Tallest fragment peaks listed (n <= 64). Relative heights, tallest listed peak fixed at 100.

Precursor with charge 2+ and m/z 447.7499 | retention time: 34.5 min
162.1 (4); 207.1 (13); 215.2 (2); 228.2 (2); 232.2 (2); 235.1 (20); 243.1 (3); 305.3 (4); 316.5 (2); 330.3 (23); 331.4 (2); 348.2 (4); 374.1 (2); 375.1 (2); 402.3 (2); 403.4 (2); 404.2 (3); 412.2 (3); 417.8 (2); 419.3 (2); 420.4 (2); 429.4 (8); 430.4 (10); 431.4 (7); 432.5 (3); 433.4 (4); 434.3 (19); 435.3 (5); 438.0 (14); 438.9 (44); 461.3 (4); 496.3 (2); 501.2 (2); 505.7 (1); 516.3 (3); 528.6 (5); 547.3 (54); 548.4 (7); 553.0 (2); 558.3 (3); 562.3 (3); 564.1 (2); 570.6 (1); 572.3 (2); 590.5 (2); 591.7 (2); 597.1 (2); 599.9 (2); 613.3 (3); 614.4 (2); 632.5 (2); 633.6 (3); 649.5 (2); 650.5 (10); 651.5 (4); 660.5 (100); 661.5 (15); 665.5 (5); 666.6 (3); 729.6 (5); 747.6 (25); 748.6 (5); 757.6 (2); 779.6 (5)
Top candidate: FSILETGK
Confidence: very high
Modifications: none; Chemical formula: C41H67N9O13; Calculated monoisotopic mass: 893.4858 Da; Order not shown by the fragments: T6-K8
Explained peaks: 305.3 = y3, 434.3 = y4, 547.3 = y5, 660.5 = y6, 747.6 = y7, 235.1 = b2, 348.2 = b3, 461.3 = b4, 590.5 = b5, 330.3 = b3-H2O, 207.1 = a2, 433.4 = a4, 438.9 = prec-H2O 2+, 435.3 = y4 13C, 548.4 = y5 13C, 661.5 = y6 13C, 748.6 = y7 13C

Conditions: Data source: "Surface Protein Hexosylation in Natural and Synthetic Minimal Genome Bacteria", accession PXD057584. The study's record names Mycoplasmoides genitalium G37 and Mycoplasma mycoides subsp. capri str. GM12. The digestion used trypsin. Analysis was carried out on LTQ Orbitrap Velos Pro. Fragment m/z values are accurate only to about 0.5.